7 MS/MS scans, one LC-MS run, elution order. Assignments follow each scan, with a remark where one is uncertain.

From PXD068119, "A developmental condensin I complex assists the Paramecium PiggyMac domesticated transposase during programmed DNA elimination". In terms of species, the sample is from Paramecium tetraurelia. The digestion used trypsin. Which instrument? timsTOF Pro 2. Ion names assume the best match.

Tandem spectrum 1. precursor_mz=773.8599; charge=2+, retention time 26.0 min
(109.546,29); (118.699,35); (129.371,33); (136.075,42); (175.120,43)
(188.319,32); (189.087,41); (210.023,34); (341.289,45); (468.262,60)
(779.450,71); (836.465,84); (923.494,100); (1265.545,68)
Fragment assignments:
* 136.075 = immonium Y
* 175.120 = y1
* 189.087 = a2
* 468.262 = y3
* 779.450 = y6
* 836.465 = y7
* 923.494 = y8
Rank 1: SEYDESGPTIVH[Carbamidomethyl]R (40%)

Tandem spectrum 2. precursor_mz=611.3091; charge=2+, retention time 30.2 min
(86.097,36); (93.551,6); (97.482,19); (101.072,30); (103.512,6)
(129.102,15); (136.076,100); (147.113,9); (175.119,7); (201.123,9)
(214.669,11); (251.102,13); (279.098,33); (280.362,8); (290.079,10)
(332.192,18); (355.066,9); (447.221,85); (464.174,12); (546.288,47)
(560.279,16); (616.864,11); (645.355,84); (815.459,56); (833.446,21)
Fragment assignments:
* 86.097 = immonium L/I
* 101.072 = immonium Q
* 129.102 = y1-H2O
* 136.076 = immonium Y
* 147.113 = y1
* 251.102 = a2
* 279.098 = b2
* 332.192 = y3
* 447.221 = y4
* 464.174 = b4
* 546.288 = y5
* 645.355 = y6
* 815.459 = y8
Rank 1: YDQGIVVN[Deamidated]GQK (98%)
Calculated mass: 1220.6037 Da; Matched intensity: 80%; Bond coverage: 8 of 10

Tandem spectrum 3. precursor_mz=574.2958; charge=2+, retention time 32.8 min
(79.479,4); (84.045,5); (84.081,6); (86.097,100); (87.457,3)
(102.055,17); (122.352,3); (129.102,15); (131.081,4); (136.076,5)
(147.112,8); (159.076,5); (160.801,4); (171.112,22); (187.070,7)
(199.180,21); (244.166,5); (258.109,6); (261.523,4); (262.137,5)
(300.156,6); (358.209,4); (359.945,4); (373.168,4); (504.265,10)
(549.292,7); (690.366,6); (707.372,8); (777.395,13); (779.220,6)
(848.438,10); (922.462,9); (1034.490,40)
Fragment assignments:
* 84.045 = immonium E-H2O
* 84.081 = immonium K-NH3
* 86.097 = immonium L/I
* 102.055 = immonium E
* 129.102 = y1-H2O
* 131.081 = internal-AS-CO
* 147.112 = y1
* 159.076 = internal-AS
* 171.112 = b2
* 187.070 = internal-GE
* 258.109 = internal-GEA
* 262.137 = y2
* 300.156 = b3
* 373.168 = y3-H2O
* 504.265 = y4
* 690.366 = y6
* 777.395 = y7
* 848.438 = y8
* 1034.490 = y10
Rank 1: IGEASSVLEDK (99%)
Calculated mass: 1146.5768 Da; Matched intensity: 77%; Bond coverage: 8 of 10; Peptide ends: one end was not made by the enzyme

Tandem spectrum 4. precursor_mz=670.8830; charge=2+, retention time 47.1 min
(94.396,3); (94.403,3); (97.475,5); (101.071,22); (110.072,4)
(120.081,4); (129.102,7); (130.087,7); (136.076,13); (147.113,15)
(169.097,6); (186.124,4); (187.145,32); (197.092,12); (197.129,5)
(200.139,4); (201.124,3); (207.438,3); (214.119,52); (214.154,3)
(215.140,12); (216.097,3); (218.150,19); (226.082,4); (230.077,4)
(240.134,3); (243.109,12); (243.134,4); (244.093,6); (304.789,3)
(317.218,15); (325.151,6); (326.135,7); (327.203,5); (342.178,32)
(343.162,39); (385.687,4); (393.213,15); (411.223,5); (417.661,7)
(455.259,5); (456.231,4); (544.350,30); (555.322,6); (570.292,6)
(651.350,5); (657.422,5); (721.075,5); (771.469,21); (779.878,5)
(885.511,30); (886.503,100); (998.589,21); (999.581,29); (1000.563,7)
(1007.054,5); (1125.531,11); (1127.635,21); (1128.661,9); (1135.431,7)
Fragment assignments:
* 101.071 = immonium Q
* 129.102 = y1-H2O
* 130.087 = y1-NH3
* 147.113 = y1
* 186.124 = a2
* 197.092 = b2-NH3
* 200.139 = y2-H2O
* 201.124 = y2-NH3
* 214.119 = b2
* 218.150 = y2
* 230.077 = internal-N[Deamidated]N
* 243.109 = internal-NQ
* 317.218 = y3
* 325.151 = b3-NH3
* 327.203 = internal-NLV
* 342.178 = b3
* 343.162 = internal-IN[Deamidated]N
* 455.259 = b4
* 544.350 = y5
* 570.292 = b5
* 657.422 = y6
* 771.469 = y7
* 886.503 = y8
* 999.581 = y9
* 1127.635 = y10
Rank 1: VNQIN[Deamidated]NINLVAK (75%); or VNQ[Deamidated]INNINLVAK (20%)
Localization is not certain.

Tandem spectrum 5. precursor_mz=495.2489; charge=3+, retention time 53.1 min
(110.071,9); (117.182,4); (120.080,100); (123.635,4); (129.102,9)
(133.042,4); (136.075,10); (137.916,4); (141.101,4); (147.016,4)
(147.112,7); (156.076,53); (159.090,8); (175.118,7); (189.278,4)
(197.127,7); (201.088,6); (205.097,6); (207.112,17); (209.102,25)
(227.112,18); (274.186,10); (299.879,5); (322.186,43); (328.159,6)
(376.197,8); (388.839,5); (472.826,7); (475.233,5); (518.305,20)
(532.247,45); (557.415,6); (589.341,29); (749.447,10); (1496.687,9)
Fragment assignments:
* 110.071 = immonium H
* 120.080 = immonium F
* 156.076 = y1
* 197.127 = internal-PV
* 201.088 = internal-AE
* 205.097 = internal-FG
* 209.102 = b2
* 227.112 = y2
* 322.186 = b3
* 328.159 = y3
* 475.233 = y4
* 518.305 = b5
* 532.247 = y5
* 589.341 = b6
Rank 1: AHLPVAESFGFTAH (99%)
Calculated mass: 1482.7256 Da; Matched intensity: 72%; Bond coverage: 9 of 13; Peptide ends: one end was not made by the enzyme

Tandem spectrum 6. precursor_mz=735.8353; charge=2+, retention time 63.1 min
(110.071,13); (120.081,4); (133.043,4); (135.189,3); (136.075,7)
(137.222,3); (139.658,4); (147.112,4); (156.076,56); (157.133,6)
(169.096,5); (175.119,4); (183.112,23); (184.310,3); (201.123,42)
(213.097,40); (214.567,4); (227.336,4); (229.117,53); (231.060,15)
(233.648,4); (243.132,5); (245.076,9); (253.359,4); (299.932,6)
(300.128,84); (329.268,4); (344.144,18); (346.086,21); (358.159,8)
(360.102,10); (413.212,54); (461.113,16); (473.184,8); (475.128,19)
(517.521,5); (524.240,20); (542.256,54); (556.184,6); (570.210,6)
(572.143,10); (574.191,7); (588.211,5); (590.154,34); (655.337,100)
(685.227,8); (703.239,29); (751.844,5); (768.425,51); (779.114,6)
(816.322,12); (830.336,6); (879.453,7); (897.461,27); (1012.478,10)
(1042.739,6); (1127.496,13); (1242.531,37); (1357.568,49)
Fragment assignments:
* 110.071 = immonium H
* 156.076 = y1
* 201.123 = a2
* 213.097 = y2
* 229.117 = b2
* 231.060 = internal-DD
* 243.132 = internal-EI
* 245.076 = internal-DE
* 300.128 = y3
* 344.144 = b3
* 346.086 = internal-DDD
* 358.159 = internal-DEI
* 360.102 = internal-DDE
* 413.212 = y4
* 461.113 = internal-DDDD
* 473.184 = internal-DDEI
* 475.128 = internal-DDDE
* 524.240 = y5-H2O
* 542.256 = y5
* 556.184 = b5-H2O
* 574.191 = b5
* 655.337 = y6
* 685.227 = b6-H2O
* 703.239 = b6
* 768.425 = y7
* 816.322 = b7
* 879.453 = y8-H2O
* 897.461 = y8
* 1242.531 = y11
* 1357.568 = y12
Rank 1: IDDDDEILEISGH (99%)
Calculated mass: 1469.6522 Da; Matched intensity: 81%; Bond coverage: 11 of 12; Peptide ends: one end was not made by the enzyme

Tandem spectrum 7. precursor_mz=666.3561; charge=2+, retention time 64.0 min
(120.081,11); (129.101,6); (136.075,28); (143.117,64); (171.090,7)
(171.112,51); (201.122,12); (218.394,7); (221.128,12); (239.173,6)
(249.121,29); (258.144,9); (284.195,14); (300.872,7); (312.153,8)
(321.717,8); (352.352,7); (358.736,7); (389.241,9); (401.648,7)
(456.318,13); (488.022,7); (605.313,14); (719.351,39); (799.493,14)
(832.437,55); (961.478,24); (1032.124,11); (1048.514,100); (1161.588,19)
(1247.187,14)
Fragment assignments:
* 129.101 = y1-H2O
* 143.117 = a2
* 171.112 = b2
* 201.122 = internal-LS
* 258.144 = y2-H2O
* 284.195 = b3
* 389.241 = y3
* 605.313 = y5
* 719.351 = y6
* 832.437 = y7
* 961.478 = y8
* 1048.514 = y9
* 1161.588 = y10
Rank 1: GILSELNSEIEK (99%)
Calculated mass: 1330.6980 Da; Matched intensity: 67%; Bond coverage: 7 of 11; Peptide ends: one end was not made by the enzyme